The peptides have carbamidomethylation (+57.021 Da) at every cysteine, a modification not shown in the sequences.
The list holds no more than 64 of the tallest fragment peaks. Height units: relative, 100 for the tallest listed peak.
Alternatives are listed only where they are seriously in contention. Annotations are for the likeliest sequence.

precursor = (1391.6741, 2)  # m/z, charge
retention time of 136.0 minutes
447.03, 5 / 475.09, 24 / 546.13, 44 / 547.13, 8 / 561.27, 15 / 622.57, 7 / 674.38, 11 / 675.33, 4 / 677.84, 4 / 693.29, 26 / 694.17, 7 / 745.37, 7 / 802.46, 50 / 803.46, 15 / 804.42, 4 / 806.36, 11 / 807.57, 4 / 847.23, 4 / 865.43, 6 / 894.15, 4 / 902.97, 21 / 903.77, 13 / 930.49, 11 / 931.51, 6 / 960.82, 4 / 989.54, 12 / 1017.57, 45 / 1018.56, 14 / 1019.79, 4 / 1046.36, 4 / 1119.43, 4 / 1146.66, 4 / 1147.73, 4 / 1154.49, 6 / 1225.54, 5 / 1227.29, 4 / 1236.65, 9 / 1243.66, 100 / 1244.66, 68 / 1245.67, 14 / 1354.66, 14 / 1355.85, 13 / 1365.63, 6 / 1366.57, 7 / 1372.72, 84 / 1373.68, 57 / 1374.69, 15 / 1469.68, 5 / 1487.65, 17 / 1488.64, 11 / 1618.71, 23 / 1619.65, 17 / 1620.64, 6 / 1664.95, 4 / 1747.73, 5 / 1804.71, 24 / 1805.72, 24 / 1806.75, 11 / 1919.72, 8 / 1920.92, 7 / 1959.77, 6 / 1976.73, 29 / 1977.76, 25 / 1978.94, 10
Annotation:
* 561.27 = y5+
* 674.38 = y6+
* 745.37 = y7+
* 802.46 = y8+
* 930.49 = y9+
* 1017.57 = y10+
* 1146.66 = y11+
* 1243.66 = y12+
* 1372.72 = y13+
* 1487.65 = y14+
* 1618.71 = y15+
* 1804.71 = y17+
* 902.97 = y17++
* 1919.72 = y18+
* 1976.73 = y19+
* 1119.43 = y21++
* 1154.49 = y22++
* 475.09 = b4+
* 546.13 = b5+
* 693.29 = b6+
* 806.36 = b7+
* 1225.54 = y12-H2O+
* 1354.66 = y13-H2O+
* 677.84 = y13-H2O++
* 1469.68 = y14-H2O+
* 865.43 = y16-H2O++
* 1959.77 = y19-NH3+
* 447.03 = a4+
* 547.13 = b5+ iso1
* 694.17 = b6+ iso1
* 803.46 = y8+ iso1
* 931.51 = y9+ iso1
* 1018.56 = y10+ iso1
* 1244.66 = y12+ iso1
* 1355.85 = y13-H2O+ iso1
* 1373.68 = y13+ iso1
* 1488.64 = y14+ iso1
* 1619.65 = y15+ iso1
* 1805.72 = y17+ iso1
* 1977.76 = y19+ iso1
Potential peptides:
1. [Gln->pyro-Glu]-QTVYAFLGDGEMDEPESKGAITIATR, 0.99
Modifications: cyclisation to pyroglutamate on the N-terminus
Elemental formula: C121H188N30O43S
Precursor error: +6.1 ppm
Share of listed intensity explained: 84%
Backbone bonds with an ion: 17 of 25
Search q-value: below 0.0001
Protein's organism: Escherichia coli
Neutral mass: 2781.334 Da
Order taken from the database: Q1-Y4, G10-E11, T22-R26

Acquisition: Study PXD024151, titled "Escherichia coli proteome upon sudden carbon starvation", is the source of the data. Species of origin: Escherichia coli. Experimental condition: material: cells. The digesting enzyme was trypsin. Fragment spectra were generated by CID and measured on LTQ Orbitrap Elite. The fragment scans are low resolution (about ±0.5 m/z).